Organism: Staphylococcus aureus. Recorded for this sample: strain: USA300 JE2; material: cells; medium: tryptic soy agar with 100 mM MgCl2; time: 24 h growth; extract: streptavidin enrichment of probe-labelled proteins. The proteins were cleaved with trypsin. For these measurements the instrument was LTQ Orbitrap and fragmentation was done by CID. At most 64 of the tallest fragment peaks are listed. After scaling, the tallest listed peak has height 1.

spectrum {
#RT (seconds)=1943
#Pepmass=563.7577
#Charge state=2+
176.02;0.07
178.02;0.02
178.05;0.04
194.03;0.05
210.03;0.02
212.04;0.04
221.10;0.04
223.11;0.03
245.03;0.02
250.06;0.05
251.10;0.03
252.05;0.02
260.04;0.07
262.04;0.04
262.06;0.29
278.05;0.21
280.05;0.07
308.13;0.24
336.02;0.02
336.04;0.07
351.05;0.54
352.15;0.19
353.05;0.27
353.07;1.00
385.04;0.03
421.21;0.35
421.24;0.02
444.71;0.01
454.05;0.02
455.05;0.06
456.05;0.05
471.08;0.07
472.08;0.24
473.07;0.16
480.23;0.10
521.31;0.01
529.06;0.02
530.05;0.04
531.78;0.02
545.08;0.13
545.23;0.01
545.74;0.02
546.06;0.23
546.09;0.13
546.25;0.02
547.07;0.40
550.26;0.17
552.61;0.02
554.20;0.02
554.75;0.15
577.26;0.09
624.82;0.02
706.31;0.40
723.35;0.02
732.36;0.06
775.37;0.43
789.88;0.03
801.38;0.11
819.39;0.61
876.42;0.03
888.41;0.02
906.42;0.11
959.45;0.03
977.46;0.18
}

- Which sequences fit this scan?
  SYTPQEISAM (99%)

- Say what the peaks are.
  221.10  y2
308.13  y3
421.21  y4
550.26  y5
775.37  y7
876.42  y8
251.10  b2
352.15  b3
577.26  b5
706.31  b6
819.39  b7
906.42  b8
977.46  b9
801.38  b7-H2O
888.41  b8-H2O
959.45  b9-H2O
223.11  a2
554.75  precursor-H2O++